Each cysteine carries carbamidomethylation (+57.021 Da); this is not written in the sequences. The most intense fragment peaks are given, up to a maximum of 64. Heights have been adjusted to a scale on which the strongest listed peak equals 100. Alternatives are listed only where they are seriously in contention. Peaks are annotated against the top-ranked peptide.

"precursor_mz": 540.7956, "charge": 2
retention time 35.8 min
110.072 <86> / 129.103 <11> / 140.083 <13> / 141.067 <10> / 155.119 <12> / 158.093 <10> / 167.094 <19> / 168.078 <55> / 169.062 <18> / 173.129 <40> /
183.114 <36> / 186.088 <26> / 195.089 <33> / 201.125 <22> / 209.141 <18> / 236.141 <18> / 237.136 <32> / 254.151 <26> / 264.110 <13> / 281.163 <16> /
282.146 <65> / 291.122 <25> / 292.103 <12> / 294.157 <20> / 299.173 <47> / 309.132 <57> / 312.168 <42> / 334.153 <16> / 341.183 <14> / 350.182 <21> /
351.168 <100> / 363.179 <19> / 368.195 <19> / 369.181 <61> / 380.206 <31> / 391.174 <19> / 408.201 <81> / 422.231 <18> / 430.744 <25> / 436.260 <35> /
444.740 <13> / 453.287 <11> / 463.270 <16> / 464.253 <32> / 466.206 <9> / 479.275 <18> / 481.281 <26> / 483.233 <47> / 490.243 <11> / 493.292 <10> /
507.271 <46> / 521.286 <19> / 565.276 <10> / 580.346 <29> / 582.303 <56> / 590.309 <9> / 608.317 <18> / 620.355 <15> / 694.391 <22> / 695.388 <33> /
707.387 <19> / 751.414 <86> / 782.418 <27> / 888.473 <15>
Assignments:
110.072: imm. H
158.093: a2
167.094: internal-GH-CO
168.078: b2-H2O
169.062: b2-NH3
173.129: internal-LS-CO
183.114: internal-LS-H2O
186.088: b2
195.089: internal-GH
201.125: internal-LS
209.141: internal-HV-CO
237.136: internal-HV
281.163: b3-H2O
282.146: b3-NH3
294.157: y3-H2O
299.173: b3
309.132: internal-NGH
312.168: y3
368.195: b4-H2O
369.181: b4-NH3
408.201: internal-VNGH
444.740: b9-H2O++
466.206: y5-NH3
481.281: b5-H2O
483.233: y5
565.276: y6-NH3
580.346: b6-H2O
582.303: y6
694.391: b7-H2O
695.388: y7
751.414: b8-H2O
782.418: y8
888.473: b9-H2O
Peptide call: QGLSLVNGHVG - 99%
Chemical formula: C46H77N15O15
Precursor mass error: +4.0 ppm
Matched intensity: 64%
Backbone bonds with an ion: 6 of 10
Protein's organism: Homo sapiens
Residues the ladder does not order: Q1-G2, N7-G8, H9-G11

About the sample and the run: The sample material stems from Homo sapiens. Note that fragmentation was by HCD.